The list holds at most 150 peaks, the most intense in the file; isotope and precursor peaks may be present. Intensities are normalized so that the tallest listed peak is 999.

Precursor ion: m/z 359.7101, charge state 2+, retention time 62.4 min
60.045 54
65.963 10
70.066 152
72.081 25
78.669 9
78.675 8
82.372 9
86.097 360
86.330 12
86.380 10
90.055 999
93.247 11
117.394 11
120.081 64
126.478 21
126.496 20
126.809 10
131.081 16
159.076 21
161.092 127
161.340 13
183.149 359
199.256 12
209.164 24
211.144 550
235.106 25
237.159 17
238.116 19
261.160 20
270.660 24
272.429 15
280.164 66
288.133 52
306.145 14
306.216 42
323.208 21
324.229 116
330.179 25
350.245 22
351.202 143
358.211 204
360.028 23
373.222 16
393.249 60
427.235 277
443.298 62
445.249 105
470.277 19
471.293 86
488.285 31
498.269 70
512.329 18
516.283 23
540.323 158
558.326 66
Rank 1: IPIFSAA 95%
Mods: none; Molecular formula: C35H55N7O9; Precursor mass error: -0.7 ppm; Share of listed intensity explained: 78%; Backbone bonds with an ion: 5 of 6; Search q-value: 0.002; Source protein: Vacuolar proton pump subunit B (SMACR_06242, A0A8S8ZRD6); Protein positions: 160-166; Cleavage: one end was not made by the enzyme; Residues the ladder does not order: I1-P2
What each peak is: 60.045 (imm(S)), 70.066 (imm(P)), 86.097 (imm(L/I)), 90.055 (y1), 120.081 (imm(F)), 131.081 (internal-SA-CO), 159.076 (internal-SA), 161.092 (y2), 183.149 (a2), 211.144 (b2), 235.106 (internal-FS), 261.160 (internal-IF), 288.133 (internal-FSA-H2O), 306.145 (internal-FSA), 306.216 (b3-H2O), 324.229 (b3), 351.202 (p-NH3++), 358.211 (internal-PIF), 443.298 (a4), 471.293 (b4), 516.283 (internal-PIFSA), 540.323 (b5-H2O), 558.326 (b5)

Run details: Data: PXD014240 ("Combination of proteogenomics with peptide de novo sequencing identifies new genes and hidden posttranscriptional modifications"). The sample was obtained from Sordaria macrospora. Recorded for this sample: strain: R19027 (wild type); genotype: wild type; genome: PRJNA391581; material: mycelium; time: 7 days; medium: BMM liquid medium; method: trypsin digestion, pH 8. enzyme=trypsin.